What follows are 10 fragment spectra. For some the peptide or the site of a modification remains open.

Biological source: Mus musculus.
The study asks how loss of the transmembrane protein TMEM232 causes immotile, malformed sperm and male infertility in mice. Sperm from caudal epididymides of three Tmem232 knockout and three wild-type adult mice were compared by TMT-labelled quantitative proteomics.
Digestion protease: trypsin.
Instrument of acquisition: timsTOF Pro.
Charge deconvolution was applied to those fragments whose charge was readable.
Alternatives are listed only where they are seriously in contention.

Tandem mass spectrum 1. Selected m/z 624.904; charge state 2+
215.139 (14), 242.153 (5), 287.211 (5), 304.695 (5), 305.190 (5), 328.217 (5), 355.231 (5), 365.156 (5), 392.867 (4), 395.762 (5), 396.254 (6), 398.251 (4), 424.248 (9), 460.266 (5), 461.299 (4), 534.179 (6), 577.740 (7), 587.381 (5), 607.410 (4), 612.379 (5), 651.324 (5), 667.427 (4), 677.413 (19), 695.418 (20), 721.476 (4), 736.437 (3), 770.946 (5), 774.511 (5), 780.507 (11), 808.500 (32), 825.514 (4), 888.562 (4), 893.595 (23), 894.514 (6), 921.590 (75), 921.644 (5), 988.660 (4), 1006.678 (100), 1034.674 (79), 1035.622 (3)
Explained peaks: y6 = 808.500; y7 +L = 921.590; y7++ = 461.299; y8 +L = 1034.674; b2 +TL = 215.139
Shortlist: {"TLLLFLLFLR": "high"}
Mods: none | Taxon: Mus musculus

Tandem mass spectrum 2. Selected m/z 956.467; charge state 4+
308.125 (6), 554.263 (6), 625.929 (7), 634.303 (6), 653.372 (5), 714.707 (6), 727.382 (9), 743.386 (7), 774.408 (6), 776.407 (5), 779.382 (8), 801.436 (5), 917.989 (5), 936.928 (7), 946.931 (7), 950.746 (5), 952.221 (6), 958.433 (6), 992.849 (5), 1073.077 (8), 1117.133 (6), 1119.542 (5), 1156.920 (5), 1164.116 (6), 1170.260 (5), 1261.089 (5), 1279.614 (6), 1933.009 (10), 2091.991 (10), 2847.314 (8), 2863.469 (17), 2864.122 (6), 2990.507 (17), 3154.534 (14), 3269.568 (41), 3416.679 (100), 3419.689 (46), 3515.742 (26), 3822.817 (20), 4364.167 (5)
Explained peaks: y17++ = 917.989; y20+++ +PLP = 714.707; y22++ +GK = 1164.116; y28 = 3154.534; y29 +D = 3269.568; y30 +F = 3416.679; y31 +V = 3515.742; b3 +SGY = 308.125; b5 +VF = 554.263; parent-NH3++++ = 952.221
Shortlist: {"SGYVFDYEYDWAGKPLPTPIGTVHPDVPSQPPHR": "low"}

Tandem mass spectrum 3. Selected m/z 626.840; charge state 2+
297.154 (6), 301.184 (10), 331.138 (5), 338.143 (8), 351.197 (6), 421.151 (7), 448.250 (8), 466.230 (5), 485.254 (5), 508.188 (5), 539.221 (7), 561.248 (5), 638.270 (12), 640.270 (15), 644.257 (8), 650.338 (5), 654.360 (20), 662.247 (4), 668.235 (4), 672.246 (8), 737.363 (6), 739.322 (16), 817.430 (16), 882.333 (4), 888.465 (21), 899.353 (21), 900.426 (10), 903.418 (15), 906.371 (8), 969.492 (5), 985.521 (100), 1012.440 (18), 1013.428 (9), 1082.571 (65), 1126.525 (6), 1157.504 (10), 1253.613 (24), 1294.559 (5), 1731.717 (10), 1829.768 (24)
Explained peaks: y5 = 654.360; y6 +Y = 817.430; y7 +A = 888.465; y8 +P = 985.521; y9 +P = 1082.571
Shortlist: {"GLPPAYTQHLR": "very high"}
Mods: none | Taxon: Mus musculus

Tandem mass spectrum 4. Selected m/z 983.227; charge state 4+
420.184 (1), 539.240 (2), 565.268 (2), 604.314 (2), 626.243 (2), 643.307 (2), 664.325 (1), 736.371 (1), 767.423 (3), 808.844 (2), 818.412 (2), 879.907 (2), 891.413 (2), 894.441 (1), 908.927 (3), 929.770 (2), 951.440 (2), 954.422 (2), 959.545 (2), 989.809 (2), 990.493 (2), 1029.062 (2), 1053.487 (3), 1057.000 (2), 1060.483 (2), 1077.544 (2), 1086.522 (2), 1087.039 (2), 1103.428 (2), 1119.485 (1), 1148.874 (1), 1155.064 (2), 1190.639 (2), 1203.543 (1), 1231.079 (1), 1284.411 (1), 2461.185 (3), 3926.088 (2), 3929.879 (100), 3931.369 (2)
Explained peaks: y6 = 664.325; y11 = 1077.544; y12 +L = 1190.639; y24 = 2461.185; y24++ = 1231.079; b5 = 565.268; b8 +GPV = 818.412; b12++ = 643.307; parent = 3929.879
Shortlist: {"LQGHEGPVC(+57.02)AVHAIYQSGPSEGEQHALIASAASDSTVR": "low"}

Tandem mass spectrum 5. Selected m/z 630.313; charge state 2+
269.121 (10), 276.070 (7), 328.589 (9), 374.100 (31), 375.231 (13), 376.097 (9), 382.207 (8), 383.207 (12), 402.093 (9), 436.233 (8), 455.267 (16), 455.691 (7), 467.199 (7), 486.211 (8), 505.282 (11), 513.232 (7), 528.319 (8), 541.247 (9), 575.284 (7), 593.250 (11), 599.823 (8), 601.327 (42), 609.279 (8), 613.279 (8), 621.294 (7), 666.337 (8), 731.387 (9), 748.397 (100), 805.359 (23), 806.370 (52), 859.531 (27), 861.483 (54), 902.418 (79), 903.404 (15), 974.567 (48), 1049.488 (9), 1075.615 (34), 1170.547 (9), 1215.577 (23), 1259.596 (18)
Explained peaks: y6 = 805.359; y7 +P = 902.418; y8 +F = 1049.488; b4 = 455.267
Shortlist: {"LPFPPC(+57.02)EPFR": "high"}
Mods: carbamidomethylation on C6 | Taxon: Mus musculus

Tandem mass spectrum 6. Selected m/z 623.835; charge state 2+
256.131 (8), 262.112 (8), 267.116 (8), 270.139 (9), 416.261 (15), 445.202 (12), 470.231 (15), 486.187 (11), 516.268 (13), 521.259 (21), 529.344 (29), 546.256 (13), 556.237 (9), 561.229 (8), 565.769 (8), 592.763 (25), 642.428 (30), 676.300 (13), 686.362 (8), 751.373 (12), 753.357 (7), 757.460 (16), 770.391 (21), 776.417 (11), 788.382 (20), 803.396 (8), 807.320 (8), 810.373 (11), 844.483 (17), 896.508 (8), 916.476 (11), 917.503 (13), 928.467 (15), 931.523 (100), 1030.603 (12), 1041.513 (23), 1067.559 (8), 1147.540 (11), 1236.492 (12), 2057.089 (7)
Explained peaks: y3 +LQR = 416.261; y4 +L = 529.344; y5 +L = 642.428; y6 +D = 757.460; y7 +S = 844.483; y8 +S = 931.523; y9 +V = 1030.603
Shortlist: {"DTVSSDLLLQR": "very high"}
Mods: none | Taxon: Mus musculus

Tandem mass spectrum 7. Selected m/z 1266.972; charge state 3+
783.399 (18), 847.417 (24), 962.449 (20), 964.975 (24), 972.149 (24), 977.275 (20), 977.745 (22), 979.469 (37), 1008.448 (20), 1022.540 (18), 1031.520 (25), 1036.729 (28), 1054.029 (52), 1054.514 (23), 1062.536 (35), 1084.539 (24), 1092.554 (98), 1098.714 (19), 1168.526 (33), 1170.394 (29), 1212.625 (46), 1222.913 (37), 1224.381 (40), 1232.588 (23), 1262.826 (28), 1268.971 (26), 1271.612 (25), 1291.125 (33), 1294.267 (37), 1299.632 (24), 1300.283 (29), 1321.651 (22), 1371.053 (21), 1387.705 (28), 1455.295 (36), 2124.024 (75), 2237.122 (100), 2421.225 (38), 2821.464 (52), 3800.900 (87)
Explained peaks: y9 = 979.469; y10 +L = 1092.554; y23++ = 1271.612; b19 = 2124.024; b19++ = 1062.536; b20 +L = 2237.122; y9-NH3 = 962.449; b19-NH3++ = 1054.029
Shortlist: {"LGTIRPSSTVMNM(+15.99)NEIYTVLGQGEVLPTAFEASEK": "low", "LGTIRPSSTVM(+15.99)NMNEIYTVLGQGEVLPTAFEASEK": "very low"}

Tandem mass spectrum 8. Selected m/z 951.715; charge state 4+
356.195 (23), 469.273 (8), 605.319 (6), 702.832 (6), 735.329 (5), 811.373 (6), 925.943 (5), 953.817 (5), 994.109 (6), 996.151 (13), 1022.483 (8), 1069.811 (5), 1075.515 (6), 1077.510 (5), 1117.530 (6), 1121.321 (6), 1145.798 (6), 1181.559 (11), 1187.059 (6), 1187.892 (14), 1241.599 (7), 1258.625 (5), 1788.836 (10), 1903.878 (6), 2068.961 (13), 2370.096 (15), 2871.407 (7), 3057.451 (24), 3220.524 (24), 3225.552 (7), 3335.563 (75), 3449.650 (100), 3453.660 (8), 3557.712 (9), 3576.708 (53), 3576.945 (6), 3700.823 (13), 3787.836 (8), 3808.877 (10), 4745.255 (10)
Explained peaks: y7 = 811.373; y13++ = 735.329; y18 = 2068.961; y21++ +IHY = 1241.599; y24 +LYL = 2871.407; y25+++ +D = 996.151; y26 +A = 3057.451; y27 +Y = 3220.524; y28 +D = 3335.563; y30 +QL = 3576.708; y30++ = 1788.836; b3 +NLQ = 356.195; b4 +L = 469.273
Shortlist: {"NLQLDYADLYLIHYPVQM(+15.99)KPGEDLFPEDEHGK": "high"}
Mods: oxidation on M18 | Taxon: Mus musculus

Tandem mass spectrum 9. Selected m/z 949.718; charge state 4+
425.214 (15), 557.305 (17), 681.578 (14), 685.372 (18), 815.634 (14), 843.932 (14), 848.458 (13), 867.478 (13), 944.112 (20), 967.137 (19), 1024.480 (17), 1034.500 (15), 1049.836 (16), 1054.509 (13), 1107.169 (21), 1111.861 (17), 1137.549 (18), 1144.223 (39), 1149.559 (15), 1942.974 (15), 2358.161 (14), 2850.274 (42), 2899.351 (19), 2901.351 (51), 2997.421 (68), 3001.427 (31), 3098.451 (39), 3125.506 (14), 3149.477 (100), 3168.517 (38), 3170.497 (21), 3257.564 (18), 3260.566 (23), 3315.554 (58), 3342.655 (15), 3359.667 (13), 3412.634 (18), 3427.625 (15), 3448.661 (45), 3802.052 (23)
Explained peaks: b5 = 557.305; b6 +Q = 685.372; b30 = 3359.667; b31+++ +S = 1149.559; b30-NH3 = 3342.655
Shortlist: {"LFPQAQIQTVPNAGHWVHSDKPQDFMDAVTSFLA": "low"}

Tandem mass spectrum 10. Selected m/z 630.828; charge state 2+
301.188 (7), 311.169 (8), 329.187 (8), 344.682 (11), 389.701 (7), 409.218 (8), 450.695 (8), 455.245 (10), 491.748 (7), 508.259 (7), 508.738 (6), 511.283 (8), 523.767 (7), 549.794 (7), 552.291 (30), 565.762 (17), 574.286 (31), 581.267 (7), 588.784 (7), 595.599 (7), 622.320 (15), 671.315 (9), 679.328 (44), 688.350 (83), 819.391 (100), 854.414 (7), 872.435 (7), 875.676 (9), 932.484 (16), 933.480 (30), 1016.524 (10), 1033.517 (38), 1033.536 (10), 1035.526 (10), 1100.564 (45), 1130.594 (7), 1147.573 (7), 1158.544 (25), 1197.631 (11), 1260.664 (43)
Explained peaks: y5 = 688.350; y5++ = 344.682; y6 +M = 819.391; y7 +L = 932.484; y8 +T = 1033.517; y9 +N = 1147.573; y9++ = 574.286; b3 +INT = 329.187; y5-NH3 = 671.315; y8-H2O++ = 508.259; b3-H2O = 311.169; a3 = 301.188; parent-NH3++ = 622.320
Shortlist: {"INTLMHYNVR": "very high"}
Mods: none